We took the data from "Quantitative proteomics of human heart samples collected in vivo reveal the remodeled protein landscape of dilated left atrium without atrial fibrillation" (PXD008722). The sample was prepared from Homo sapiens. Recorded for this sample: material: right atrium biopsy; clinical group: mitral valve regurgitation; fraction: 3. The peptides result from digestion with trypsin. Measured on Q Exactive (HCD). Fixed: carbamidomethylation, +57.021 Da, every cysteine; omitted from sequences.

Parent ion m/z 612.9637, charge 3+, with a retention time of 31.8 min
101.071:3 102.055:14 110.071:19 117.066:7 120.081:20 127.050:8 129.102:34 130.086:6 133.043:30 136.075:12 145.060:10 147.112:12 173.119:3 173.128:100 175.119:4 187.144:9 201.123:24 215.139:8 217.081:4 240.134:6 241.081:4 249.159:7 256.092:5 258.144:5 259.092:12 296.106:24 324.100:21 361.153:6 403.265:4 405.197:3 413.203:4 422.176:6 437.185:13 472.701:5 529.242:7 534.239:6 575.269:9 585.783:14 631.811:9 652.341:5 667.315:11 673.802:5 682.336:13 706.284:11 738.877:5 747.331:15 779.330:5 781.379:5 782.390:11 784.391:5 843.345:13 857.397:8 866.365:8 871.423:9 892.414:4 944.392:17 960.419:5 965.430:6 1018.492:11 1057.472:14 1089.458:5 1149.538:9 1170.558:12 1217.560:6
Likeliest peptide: GSESLTLMFSHEDQKK
Reliability: 99%
Also possible: none
PTMs: none; Elemental formula: C78H125N21O28S; Calculated monoisotopic mass: 1835.8724 Da; Bonds covered: 11 of 15; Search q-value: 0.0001; Organism: Homo sapiens; Precursor neutral mass: 1835.869 Da; Residues the ladder does not order: G1-S2, H11-D13, Q14-K15
Ions assigned:
- y1-H2O, 129.10
- imm F, 120.08
- imm H, 110.07
- imm E, 102.06
- y11^2, 682.34
- y1, 147.11
- y8, 1018.49
- y13^2, 782.39
- b2, 145.06
- b6, 575.27
- y10^2, 631.81
- y7, 871.42
- y9, 1149.54
- b2-H2O, 127.05
- a2, 117.07
- y1-NH3, 130.09
- y6, 784.39
- b3-H2O, 256.09
- y12^2, 738.88
- y3, 403.27
- imm Q, 101.07